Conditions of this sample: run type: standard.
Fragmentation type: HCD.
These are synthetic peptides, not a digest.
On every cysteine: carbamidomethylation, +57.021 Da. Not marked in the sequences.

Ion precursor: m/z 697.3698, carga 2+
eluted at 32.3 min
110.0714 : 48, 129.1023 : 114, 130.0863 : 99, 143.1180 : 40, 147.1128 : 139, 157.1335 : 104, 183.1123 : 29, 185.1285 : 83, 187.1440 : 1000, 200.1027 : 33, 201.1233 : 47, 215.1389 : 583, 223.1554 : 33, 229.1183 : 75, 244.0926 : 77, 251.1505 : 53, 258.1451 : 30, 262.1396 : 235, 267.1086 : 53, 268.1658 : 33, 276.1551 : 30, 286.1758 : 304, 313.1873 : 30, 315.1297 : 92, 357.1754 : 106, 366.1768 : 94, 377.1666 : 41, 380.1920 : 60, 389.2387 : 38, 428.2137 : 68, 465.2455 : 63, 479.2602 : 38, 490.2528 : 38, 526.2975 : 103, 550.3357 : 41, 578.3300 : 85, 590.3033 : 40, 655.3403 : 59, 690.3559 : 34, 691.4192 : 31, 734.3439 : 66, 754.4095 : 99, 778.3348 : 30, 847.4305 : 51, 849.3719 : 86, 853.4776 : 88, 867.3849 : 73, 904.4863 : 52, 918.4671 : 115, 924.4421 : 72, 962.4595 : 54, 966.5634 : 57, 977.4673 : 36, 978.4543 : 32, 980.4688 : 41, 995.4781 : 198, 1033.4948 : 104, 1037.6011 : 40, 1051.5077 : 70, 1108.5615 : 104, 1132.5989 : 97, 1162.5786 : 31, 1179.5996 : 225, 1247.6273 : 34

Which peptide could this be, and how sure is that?
TLAIAYRDLDDK
Chance of being right: 0.99

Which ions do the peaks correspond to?
147.1128 y1
262.1396 y2
377.1666 y3
490.2528 y4
924.4421 y7
995.4781 y8
1108.5615 y9
1179.5996 y10
590.3033 y10^2+
215.1389 b2
286.1758 b3
904.4863 b8
1132.5989 b10
1247.6273 b11
129.1023 y1-H2O
130.0863 y1-NH3
977.4673 y8-H2O
978.4543 y8-NH3
1162.5786 y10-NH3
268.1658 b3-H2O
187.1440 a2
157.1335 internal-LA-CO
185.1285 internal-LA
201.1233 internal-DL-CO
229.1183 internal-DL

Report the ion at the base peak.
You are looking at a2 at m/z 187.1440, which corresponds to the first 2 residues (TL), charge 1+, minus CO.

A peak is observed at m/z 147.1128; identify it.
m/z 147.1128 is identified as y1, representing the last residue (K), charge 1+.

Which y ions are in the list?
y1, y2, y3, y4, y7, y8, y9 and y10.